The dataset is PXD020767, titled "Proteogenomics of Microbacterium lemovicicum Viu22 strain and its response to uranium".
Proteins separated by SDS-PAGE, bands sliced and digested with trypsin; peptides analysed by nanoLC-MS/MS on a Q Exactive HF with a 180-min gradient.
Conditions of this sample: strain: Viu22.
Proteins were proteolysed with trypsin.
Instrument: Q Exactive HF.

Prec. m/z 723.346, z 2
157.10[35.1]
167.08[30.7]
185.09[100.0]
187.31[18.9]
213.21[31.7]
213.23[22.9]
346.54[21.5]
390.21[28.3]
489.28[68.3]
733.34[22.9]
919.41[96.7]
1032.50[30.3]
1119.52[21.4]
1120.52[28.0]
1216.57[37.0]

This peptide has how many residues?
Residues: 15.

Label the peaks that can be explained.
390.21 y4, 489.28 y5, 733.34 y7, 919.41 y9, 1032.50 y10, 1119.52 y11, 1216.57 y12, 157.10 internal VG, 167.08 internal PS-H2O, 185.09 internal PS, 1120.52 y11+i

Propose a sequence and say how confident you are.
1) GATPSIDAEDVGSAR, 0.99

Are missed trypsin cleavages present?
Missed sites: 0.

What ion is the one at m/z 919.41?
The peak at m/z 919.41 comes from y9, that is, the last 9 residues (DAEDVGSAR), charge 1+.

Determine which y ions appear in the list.
y4, y5, y7, y9, y10, y11 and y12.